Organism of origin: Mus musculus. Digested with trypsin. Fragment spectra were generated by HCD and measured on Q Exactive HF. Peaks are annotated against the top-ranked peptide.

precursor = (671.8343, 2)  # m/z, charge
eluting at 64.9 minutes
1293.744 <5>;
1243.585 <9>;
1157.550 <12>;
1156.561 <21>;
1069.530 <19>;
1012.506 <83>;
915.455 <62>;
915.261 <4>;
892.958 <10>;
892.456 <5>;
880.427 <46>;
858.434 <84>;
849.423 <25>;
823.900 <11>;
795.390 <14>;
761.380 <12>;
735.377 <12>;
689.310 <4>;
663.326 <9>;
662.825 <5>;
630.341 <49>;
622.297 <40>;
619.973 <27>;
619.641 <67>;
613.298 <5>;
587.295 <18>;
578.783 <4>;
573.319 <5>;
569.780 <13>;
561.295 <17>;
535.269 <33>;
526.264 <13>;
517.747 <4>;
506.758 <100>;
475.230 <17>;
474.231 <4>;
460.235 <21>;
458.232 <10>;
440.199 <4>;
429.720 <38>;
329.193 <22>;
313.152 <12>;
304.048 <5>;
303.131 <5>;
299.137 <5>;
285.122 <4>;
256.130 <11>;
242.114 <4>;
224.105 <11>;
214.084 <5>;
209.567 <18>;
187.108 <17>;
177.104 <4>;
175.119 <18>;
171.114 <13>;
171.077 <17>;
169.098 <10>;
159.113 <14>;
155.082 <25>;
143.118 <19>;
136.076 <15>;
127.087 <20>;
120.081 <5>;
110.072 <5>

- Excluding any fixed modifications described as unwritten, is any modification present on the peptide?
  No.

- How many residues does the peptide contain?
  A total of 14 residues.

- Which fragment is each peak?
  175.119 y1 +R, 329.193 y3 +GP, 460.235 y4 +M, 573.319 y5 +L, 630.341 y6 +G, 761.380 y7 +M, 858.434 y8 +P, 429.720 y8^2+, 915.455 y9 +G, 458.232 y9^2+, 1012.506 y10 +P, 506.758 y10^2+, 1069.530 y11 +G, 535.269 y11^2+, 1156.561 y12 +S, 578.783 y12^2+, 1243.585 y13 +S, 622.297 y13^2+, 187.108 b2 +VS, 569.780 y12-H2O^2+, 613.298 y13-H2O^2+, 169.098 b2-H2O, 256.130 b3-H2O, 313.152 b4-H2O, 159.113 a2, 662.825 p-H2O^2+, 663.326 p-NH3^2+, 127.087 internal-GP-CO, 143.118 internal-GL-CO, 155.082 internal-GP, 171.114 internal-GL, 224.105 internal-SGP-H2O, 242.114 internal-SGP, 299.137 internal-SGPG, 440.199 internal-PGPMG

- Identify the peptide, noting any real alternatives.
  VSSGPGPMGLMGPR
Estimated probability: 99%

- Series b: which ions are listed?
  b2.

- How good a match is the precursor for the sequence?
  Compared with the calculated m/z (671.8339), the error amounts to +0.5 ppm.

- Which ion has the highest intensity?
  The ion at m/z 506.758 is y10^2+, corresponding to the last 10 residues (PGPMGLMGPR), charge 2+.